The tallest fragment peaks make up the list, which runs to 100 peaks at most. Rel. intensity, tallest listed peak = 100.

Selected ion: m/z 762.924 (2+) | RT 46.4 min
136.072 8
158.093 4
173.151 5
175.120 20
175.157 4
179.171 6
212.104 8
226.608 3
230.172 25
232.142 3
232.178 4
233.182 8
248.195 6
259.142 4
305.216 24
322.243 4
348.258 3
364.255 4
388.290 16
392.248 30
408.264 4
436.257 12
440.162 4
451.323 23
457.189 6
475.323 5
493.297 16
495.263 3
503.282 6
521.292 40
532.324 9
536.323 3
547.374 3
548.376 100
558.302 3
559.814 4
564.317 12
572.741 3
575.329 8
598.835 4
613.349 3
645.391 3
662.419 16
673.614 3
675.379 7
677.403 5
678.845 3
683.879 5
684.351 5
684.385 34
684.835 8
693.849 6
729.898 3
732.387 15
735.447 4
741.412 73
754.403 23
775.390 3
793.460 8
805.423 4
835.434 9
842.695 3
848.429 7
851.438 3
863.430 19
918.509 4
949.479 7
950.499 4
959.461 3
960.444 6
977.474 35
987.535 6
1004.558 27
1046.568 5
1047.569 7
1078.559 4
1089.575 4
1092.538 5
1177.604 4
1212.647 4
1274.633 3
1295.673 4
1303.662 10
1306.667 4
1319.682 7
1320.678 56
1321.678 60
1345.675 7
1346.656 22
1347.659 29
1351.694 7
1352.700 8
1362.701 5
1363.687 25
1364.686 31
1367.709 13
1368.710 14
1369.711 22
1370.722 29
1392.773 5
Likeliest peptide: [TMTpro]-SEPNMNPK[TMTpro]
Posterior probability: 99%
Molecular formula: C53[13C]14H111N13[15N]4O20S
Share of listed intensity explained: 33%
Species: Mus musculus
Fragment annotation:
| m/z | ion |
|---|---|
| 305.216 | whole tag |
| 364.255 | a1 |
| 392.248 | b1 |
| 451.323 | y1 |
| 457.189 | int(PNMN) |
| 493.297 | a2 |
| 503.282 | b2-H2O |
| 521.292 | b2 |
| 548.376 | y2 |
| 558.302 | y7-H2O^2 |
| 645.391 | y3-NH3 |
| 662.419 | y3 |
| 732.387 | b4 |
| 793.460 | y4 |
| 835.434 | a5 |
| 863.430 | b5 |
| 949.479 | a6 |
| 959.461 | b6-H2O |
| 960.444 | b6-NH3 |
| 977.474 | b6 |
| 987.535 | y6-NH3 |
| 1004.558 | y6 |

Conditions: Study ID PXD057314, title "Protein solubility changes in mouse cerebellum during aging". Sample source (organism): Mus musculus. Experimental condition: run type: fraction series; material: cerebellum; fraction: 64. The digest was prepared with trypsin. The instrument in this experiment was Orbitrap Exploris 480; ions were fragmented by HCD.